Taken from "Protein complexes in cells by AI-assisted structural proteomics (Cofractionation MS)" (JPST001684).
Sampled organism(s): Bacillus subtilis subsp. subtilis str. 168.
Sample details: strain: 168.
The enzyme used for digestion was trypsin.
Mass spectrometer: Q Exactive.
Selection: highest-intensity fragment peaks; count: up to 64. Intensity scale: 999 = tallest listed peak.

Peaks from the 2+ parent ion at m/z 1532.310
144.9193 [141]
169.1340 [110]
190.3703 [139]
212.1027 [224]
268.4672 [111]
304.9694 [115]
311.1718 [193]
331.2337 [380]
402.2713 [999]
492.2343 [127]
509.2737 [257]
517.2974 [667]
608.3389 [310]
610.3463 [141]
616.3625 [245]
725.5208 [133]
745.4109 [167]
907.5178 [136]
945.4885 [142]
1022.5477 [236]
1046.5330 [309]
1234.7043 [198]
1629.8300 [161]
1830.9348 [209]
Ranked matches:
1. VPTPNVSLVDLVAELNQEVTAEEVN[+0.9840]AALK, probability 0.90
PTMs: deamidation on N25 | Elemental formula: C134H223N33O48 | Theoretical neutral mass: 3062.6023 Da | Bond coverage: 13 of 28 | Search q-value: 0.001 | Order not fixed by the main ion series: V1-N5, S7-V9, L11-V12, A13-E14, L15-V19, A21-E22, A27-K29
Fragment annotation: y4+ 402.27, y5+ 517.30, y3+ 331.23, b6+ 608.34, y10+ 1046.53, b5+ 509.27, y6+ 616.36, b10+ 1022.55, int. PN 212.10, b12+ 1234.70, int. PNV 311.17, y7+ 745.41, y15+ 1629.83, y9+ 945.49, b9+ 907.52, a2+ 169.13